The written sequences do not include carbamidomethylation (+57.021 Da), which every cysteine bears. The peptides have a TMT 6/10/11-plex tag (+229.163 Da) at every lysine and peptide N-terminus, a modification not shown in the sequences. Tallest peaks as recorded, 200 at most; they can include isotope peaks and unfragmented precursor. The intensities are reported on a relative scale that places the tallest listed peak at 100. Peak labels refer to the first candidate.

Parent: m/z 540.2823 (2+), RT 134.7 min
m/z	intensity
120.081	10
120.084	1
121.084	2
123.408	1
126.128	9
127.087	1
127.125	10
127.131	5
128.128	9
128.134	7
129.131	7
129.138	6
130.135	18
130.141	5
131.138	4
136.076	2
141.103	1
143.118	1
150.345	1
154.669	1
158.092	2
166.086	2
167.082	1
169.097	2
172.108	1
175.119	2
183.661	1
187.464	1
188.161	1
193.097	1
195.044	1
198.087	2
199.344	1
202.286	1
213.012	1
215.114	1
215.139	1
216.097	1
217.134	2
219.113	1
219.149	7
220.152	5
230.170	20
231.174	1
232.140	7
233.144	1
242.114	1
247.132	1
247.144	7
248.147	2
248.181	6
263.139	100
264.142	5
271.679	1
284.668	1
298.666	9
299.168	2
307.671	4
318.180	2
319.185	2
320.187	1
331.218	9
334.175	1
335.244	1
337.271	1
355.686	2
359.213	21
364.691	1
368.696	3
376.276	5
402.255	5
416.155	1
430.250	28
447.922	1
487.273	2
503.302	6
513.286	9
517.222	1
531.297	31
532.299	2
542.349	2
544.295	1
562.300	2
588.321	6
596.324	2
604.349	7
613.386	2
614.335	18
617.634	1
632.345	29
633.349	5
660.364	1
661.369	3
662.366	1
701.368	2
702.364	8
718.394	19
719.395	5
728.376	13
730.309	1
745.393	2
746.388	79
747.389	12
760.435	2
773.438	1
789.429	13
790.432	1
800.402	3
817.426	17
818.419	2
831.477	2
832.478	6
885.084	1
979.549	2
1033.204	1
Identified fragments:
166.09	y1 +F
263.14	y2 +P
334.18	y3 +A
359.21	b1 +E
430.25	b2 +A
531.30	b3 +T
632.35	b4 +T
746.39	b5 +N
817.43	b6 +A
513.29	b3-H2O
614.34	b4-H2O
728.38	b5-H2O
800.40	b6-NH3
331.22	a1
402.26	a2
503.30	a3
604.35	a4
718.39	a5
789.43	a6
141.10	int. AP-CO
169.10	int. AP
198.09	int. TN-H2O
216.10	int. TN
120.08	Imm-F
230.17	intact tag
126.13	reporter
127.13	reporter
127.13	reporter
128.13	reporter
128.13	reporter
129.13	reporter
129.14	reporter
130.14	reporter
130.14	reporter
131.14	reporter
121.08	Imm-F iso1
231.17	intact tag iso1
264.14	y2 iso1
532.30	b3 iso1
633.35	b4 iso1
719.40	a5 iso1
747.39	b5 iso1
790.43	a6 iso1
Candidate: EATTNAPF - 99%
Calculated monoisotopic mass: 1078.5498 Da; Cleavages seen: 7 of 7; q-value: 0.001; Protein: Leukocyte elastase inhibitor (SERPINB1, P30740); Neutral mass: 1078.550 Da; Stretches of unproven order: none

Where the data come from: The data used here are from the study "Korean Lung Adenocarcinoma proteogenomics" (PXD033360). The sample was taken from Homo sapiens. Experimental condition: material: lung tissue; clinical group: never-smoker lung adenocarcinoma without EGFR or ALK alteration; extract: tryptic peptides, high-pH reversed-phase fraction, global proteome; fraction: 18. Cleaved with trypsin. Run on Q Exactive, fragmented with HCD.